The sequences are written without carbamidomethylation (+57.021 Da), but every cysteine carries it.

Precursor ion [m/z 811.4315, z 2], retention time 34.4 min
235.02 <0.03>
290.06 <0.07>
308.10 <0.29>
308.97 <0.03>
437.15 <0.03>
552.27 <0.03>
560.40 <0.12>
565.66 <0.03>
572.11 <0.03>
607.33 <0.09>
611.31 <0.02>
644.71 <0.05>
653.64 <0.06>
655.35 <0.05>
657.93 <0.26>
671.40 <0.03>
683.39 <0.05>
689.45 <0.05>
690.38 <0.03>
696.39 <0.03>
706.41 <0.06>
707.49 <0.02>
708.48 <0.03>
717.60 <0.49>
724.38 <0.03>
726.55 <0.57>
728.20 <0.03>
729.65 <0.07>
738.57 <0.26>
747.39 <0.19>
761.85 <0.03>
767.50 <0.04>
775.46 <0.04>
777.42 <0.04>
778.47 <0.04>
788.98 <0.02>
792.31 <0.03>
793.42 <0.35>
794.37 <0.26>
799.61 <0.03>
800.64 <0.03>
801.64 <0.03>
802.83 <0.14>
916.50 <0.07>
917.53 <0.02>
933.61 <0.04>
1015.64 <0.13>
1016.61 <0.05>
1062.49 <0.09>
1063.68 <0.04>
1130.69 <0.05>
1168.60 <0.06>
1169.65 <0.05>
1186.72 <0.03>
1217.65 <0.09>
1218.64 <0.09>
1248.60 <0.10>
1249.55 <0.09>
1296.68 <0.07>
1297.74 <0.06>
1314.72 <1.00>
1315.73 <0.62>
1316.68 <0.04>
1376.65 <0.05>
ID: VAHPSDVVQEGEKVK [99%]
Mods: none | Theoretical neutral mass: 1620.8471 Da | From protein: Small subunit ribosomal protein S1 (HNR31_001781, A0A7V9Z6U8) | Location: 229-243 | Taxon: Thermaerobacillus caldiproteolyticus
Explained peaks: 308.10 -> b(3), 560.40 -> y(5), 607.33 -> b(6), 657.93 -> y(12)++, 671.40 -> y(6)-H2O, 689.45 -> y(6), 706.41 -> b(7), 707.49 -> b(7) 13C, 717.60 -> y(13)-H2O++, 726.55 -> y(13)++, 738.57 -> b(14)++, 777.42 -> a(8), 933.61 -> b(9), 1015.64 -> y(9), 1016.61 -> y(9) 13C, 1062.49 -> b(10), 1063.68 -> b(10) 13C, 1130.69 -> y(10), 1217.65 -> y(11), 1218.64 -> y(11) 13C, 1248.60 -> b(12), 1249.55 -> b(12) 13C, 1296.68 -> y(12)-H2O, 1314.72 -> y(12), 1315.73 -> y(12) 13C, 1376.65 -> b(13)

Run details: The sample originates from Thermaerobacillus caldiproteolyticus. Experimental condition: strain: 1A02591; material: culture supernatant (secretome); medium: casein medium (0.3% casein, 0.2% yeast extract, artificial seawater, pH 7.5); time: 12 h growth at 55°C; extract: TCA/acetone precipitated proteins, trypsin digest; genome: JAEILW000000000. Digested with trypsin. Acquired on LTQ Orbitrap Elite with CID. Fragments were measured at unit resolution, so match them within 0.5 m/z.